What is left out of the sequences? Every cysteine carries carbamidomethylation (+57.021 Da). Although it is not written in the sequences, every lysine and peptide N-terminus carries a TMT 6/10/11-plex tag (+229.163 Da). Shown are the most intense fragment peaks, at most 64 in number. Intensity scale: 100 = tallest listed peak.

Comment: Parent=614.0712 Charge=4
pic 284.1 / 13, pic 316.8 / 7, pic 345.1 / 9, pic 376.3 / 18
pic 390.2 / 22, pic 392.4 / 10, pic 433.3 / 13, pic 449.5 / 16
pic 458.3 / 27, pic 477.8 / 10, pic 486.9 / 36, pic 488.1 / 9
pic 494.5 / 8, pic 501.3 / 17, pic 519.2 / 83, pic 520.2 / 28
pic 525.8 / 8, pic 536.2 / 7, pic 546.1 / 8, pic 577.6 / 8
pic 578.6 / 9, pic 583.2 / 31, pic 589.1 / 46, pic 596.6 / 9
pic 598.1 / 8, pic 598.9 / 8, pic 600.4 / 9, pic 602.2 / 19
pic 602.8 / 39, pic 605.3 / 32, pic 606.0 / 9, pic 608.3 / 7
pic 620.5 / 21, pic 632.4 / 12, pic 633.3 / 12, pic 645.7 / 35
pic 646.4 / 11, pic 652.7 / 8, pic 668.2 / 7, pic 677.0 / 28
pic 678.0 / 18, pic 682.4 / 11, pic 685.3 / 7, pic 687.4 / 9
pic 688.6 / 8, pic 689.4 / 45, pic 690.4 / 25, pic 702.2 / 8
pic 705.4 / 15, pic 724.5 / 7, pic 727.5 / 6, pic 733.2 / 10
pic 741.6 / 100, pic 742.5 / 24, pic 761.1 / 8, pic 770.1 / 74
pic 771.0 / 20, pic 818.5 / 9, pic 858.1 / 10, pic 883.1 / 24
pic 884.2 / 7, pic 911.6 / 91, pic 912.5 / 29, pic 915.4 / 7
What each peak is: 390.2 [y3 +NTR], 519.2 [y4 +E], 632.4 [y5 +I], 316.8 [y5^2], 689.4 [y6 +G], 915.4 [y8 +PE], 458.3 [y8^2], 486.9 [y9^2 +G], 620.5 [b9^2], 677.0 [b10^2 +L], 741.6 [b11^2 +E], 770.1 [b12^2 +G], 883.1 [b14^2 +PE], 911.6 [b15^2 +G], 501.3 [a3 or y4-H2O], 818.5 [y7 or b13^2], 520.2 [y4 isotope], 690.4 [y6 isotope]
Best match: EGILGQHQFLEGPEGIENTR - 0.90
Mods: only the fixed ones
Formula: C104[13C]4H170N29[15N]O35
Theoretical neutral mass: 2452.2549 Da
Mass error: +0.3 ppm
Bond coverage: 8 of 19
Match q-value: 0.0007
Organism: Homo sapiens
Neutral mass: 2452.256 Da
Stretches of unproven order: E1-F9, P13-E14, N18-R20

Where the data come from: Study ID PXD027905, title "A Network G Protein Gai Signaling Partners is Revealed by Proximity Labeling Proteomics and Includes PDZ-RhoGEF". This one is from Homo sapiens. Digestion enzyme: trypsin. Fragmentation by CID; spectra measured on Orbitrap Fusion. Fragment masses are of low resolution, good to about 0.5 m/z.